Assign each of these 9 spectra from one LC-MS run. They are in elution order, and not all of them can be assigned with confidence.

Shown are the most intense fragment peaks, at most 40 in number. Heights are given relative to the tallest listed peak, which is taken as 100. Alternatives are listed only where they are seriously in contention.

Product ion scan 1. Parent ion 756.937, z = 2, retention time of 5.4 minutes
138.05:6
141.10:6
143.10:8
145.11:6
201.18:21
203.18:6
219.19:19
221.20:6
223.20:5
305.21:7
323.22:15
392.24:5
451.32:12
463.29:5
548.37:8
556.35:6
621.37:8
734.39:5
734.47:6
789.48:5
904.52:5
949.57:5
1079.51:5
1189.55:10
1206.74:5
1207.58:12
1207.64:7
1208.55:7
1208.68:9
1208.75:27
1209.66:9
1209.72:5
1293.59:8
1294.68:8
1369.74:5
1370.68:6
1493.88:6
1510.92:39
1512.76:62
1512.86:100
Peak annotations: no ion series assigned
Top candidate: no confident match

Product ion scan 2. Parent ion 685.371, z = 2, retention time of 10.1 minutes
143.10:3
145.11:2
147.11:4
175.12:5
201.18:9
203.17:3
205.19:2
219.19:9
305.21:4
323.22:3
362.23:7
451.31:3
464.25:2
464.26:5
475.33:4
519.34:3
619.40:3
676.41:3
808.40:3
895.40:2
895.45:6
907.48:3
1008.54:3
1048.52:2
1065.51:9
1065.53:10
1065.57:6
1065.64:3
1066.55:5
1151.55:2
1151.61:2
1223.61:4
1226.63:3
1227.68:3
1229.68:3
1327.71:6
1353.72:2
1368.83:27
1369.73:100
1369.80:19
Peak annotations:
175.12	y1+
464.26	y4+
808.40	y7+
362.23	b1+
475.33	b2+
Top candidate: [+304.2054]-GLSSQEFAAR [0.75]

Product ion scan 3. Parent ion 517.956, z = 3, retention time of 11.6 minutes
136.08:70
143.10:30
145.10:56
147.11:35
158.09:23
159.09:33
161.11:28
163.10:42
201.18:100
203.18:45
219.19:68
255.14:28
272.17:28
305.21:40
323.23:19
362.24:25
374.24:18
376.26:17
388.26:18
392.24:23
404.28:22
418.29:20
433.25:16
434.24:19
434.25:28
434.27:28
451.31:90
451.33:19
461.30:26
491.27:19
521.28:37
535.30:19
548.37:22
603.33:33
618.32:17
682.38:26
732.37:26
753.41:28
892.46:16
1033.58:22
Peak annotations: no ion series assigned
Top candidate: unidentified

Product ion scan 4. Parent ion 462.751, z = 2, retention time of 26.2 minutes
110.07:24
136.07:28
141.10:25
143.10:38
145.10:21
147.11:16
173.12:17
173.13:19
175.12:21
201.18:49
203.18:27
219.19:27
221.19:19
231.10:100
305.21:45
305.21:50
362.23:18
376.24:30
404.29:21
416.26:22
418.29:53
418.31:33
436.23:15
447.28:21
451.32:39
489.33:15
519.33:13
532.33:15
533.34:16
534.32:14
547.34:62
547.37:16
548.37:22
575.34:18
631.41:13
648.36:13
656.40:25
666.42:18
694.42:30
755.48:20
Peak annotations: no ion series assigned
Top candidate: no reliable match

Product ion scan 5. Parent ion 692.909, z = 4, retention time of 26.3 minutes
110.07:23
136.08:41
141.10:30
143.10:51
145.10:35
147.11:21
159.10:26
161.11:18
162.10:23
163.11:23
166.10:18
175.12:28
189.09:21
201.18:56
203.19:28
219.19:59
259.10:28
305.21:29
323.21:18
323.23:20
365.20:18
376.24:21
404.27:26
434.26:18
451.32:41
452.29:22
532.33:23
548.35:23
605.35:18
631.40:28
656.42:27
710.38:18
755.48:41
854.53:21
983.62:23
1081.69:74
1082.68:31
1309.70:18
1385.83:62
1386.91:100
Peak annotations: no ion series assigned
Top candidate: no reliable match

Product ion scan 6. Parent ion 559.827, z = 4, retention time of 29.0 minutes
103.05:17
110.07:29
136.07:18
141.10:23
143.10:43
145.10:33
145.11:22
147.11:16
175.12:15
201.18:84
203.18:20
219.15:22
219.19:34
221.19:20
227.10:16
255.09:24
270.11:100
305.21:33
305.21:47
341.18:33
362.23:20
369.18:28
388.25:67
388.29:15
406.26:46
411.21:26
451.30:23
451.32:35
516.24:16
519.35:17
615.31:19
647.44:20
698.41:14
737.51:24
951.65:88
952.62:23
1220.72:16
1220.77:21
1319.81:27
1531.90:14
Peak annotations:
175.12	y1+
698.41	y6+
737.51	b1+
305.21	whole tag
Top candidate: [+304.2054]-K[+304.2054]LPEEEFGPEIAIR [0.30]

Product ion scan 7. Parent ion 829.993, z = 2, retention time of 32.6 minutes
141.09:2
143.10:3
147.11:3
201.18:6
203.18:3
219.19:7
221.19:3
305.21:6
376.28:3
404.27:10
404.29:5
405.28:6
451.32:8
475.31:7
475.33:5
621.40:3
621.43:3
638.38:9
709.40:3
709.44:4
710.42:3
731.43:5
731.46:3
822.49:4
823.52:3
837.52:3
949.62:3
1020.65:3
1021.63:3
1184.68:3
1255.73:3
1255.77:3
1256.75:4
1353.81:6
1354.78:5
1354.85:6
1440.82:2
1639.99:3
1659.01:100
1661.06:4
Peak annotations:
451.32	y1+
621.43	y3+
1021.63	y7+
1184.68	y8+
475.31	b2+
638.38	b3+
822.49	b5+
Top candidate: [+304.2054]-LGYIAESIGK[+304.2054] [0.60]

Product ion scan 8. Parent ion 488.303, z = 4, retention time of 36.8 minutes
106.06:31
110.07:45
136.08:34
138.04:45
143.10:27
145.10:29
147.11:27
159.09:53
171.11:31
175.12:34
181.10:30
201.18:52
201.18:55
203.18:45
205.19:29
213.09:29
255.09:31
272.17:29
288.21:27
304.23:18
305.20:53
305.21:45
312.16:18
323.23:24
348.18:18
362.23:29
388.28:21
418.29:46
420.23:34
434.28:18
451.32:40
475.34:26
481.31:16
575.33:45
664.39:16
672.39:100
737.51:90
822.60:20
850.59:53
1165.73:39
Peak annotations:
175.12	y1+
288.21	y2+
575.33	y4+
672.39	y5+
737.51	b1+
850.59	b2+
475.34	b3++
1165.73	b5+
822.60	a2+
159.09	imm W
305.21	whole tag
Top candidate: [+304.2054]-K[+304.2054]IVSEIPTWIR [0.90]
Calculated monoisotopic mass: 1949.1923 Da | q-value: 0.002

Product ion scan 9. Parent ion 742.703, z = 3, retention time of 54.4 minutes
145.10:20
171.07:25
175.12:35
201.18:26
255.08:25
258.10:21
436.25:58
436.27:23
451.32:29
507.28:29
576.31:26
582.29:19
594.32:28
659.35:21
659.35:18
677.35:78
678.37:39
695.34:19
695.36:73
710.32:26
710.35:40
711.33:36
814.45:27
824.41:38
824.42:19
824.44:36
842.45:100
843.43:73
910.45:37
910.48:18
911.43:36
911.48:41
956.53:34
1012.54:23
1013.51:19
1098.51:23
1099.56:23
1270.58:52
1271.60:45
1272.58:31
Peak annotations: no ion series assigned
Top candidate: unassigned

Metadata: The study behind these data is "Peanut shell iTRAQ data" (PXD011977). The biological material was derived from Arachis hypogaea. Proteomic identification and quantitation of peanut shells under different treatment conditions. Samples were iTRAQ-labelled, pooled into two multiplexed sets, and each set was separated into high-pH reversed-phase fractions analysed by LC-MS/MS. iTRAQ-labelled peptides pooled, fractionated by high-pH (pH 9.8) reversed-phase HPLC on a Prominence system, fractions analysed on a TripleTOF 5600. Conditions of this sample: run type: fraction series; material: shell; extract: high-pH reversed-phase peptide fraction; itraq channels: mixed treatment conditions. Digestion: trypsin. Note that the instrument was TripleTOF 5600.